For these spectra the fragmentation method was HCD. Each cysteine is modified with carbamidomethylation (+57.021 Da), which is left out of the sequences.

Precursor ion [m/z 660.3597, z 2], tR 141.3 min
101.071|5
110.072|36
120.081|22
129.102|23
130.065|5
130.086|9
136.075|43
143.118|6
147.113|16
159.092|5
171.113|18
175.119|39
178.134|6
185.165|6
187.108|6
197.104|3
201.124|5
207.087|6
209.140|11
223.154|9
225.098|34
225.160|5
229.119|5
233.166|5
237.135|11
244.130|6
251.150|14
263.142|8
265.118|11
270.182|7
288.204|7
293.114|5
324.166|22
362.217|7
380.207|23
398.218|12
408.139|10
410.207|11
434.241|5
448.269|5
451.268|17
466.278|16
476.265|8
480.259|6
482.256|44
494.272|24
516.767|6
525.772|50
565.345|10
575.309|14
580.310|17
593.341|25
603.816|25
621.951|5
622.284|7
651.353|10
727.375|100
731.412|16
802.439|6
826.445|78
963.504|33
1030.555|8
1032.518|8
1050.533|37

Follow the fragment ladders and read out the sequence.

For the precursor at m/z 660.3597 in charge state 2+, the neutral mass is 1318.705 Da.

Starting from water plus a proton (19.018), the y series reads from the C-terminus:
y1 175.119: +156.101 = R
y2 288.204: +113.085 = L/I
y3 451.268: +163.064 = Y
y4 580.310: +129.042 = E
y5 727.375: +147.065 = F
y6 826.445: +99.070 = V
y7 963.504: +137.059 = H
y8 1050.533: +87.029 = S
Last y -> MH+ (whole peptide): 269.18 = a gap, perhaps L/I + R

b ions, from the N-terminus, starting at a proton (1.007):
b2 171.113: +170.106 = a gap, perhaps A + V, or G + L/I
b3 270.182: +99.069 = V
b5 494.272: +224.090 = a gap, perhaps H + S
b6 593.341: +99.069 = V
b ion 1032.518: +439.177 = a gap that this step does not resolve
Subtract the last b ion from the whole peptide (MH+, less water): 269.18 = a gap, perhaps L/I + R

These steps get as far as (170.106 Da)VSHVFEYLR, leaving the gaps open. L stands for leucine or isoleucine, which have the same mass.

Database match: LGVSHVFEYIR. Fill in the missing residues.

170.106 Da is LG, whose residues add up to 170.106.
Total: 1318.703 Da calculated, 1318.705 Da from the precursor.

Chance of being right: 0.99
Ions assigned: 110.072 -> imm H | 120.081 -> imm F | 136.075 -> imm Y | 143.118 -> a2 | 171.113 -> b2 | 175.119 -> y1 | 187.108 -> VS internal | 197.104 -> SH-CO internal | 207.087 -> SH-H2O internal | 209.140 -> HV-CO internal | 225.098 -> SH internal | 237.135 -> HV internal | 244.130 -> GVS internal | 265.118 -> EY-CO internal | 270.182 -> b3 | 288.204 -> y2 | 293.114 -> EY internal | 324.166 -> VSH internal | 434.241 -> y3-NH3 | 451.268 -> y3 | 466.278 -> a5 | 476.265 -> b5-H2O | 482.256 -> y7 2+ | 494.272 -> b5 | 525.772 -> y8 2+ | 565.345 -> a6 | 575.309 -> y9 2+ | 580.310 -> y4 | 593.341 -> b6 | 603.816 -> y10 2+ | 651.353 -> precursor-H2O 2+ | 727.375 -> y5 | 826.445 -> y6 | 963.504 -> y7 | 1032.518 -> b9 | 1050.533 -> y8